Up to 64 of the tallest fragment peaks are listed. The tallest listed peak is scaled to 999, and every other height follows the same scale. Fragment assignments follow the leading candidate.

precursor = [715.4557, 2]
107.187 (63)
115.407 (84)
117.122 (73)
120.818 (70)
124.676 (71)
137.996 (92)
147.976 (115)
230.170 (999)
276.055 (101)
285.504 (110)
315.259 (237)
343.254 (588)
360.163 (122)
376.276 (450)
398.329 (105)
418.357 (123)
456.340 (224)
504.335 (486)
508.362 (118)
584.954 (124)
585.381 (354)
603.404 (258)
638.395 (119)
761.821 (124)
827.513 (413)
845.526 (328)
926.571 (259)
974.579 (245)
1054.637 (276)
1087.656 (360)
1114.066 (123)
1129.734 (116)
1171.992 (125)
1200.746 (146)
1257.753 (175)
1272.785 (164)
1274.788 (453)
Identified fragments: [(376.276, "y1 +K(+229.16)"), (504.335, "y2 +Q"), (603.404, "y3 +V"), (845.526, "y5 +EL"), (974.579, "y6 +E"), (1087.656, "y7 +L"), (343.254, "b1 +(+229.16)-L"), (456.340, "b2 +L"), (585.381, "b3 +E"), (827.513, "b5 +EL"), (926.571, "b6 +V"), (1054.637, "b7 +Q"), (315.259, "a1"), (230.170, "intact tag")]
Assignment: (+229.16)-LLEELVQK(+229.16)
Reliability: confident
Chemical formula: C60[13C]8H118N12[15N]2O18
Mass error: +0.8 ppm
Backbone bonds with an ion: 6 of 7
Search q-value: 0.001
From protein: mitogen-activated protein kinase kinase kinase (MAP3K5, A0A8C0M897)
Residues: 1247-1254
Neutral mass: 1428.897 Da
Residues whose order the peaks leave open: E4-L5

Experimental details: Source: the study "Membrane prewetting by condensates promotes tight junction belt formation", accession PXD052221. The sample is from Canis lupus familiaris. Conditions of this sample: strain: MDCK-II. For digestion, trypsin was used. MS/MS acquired on Orbitrap Fusion Lumos.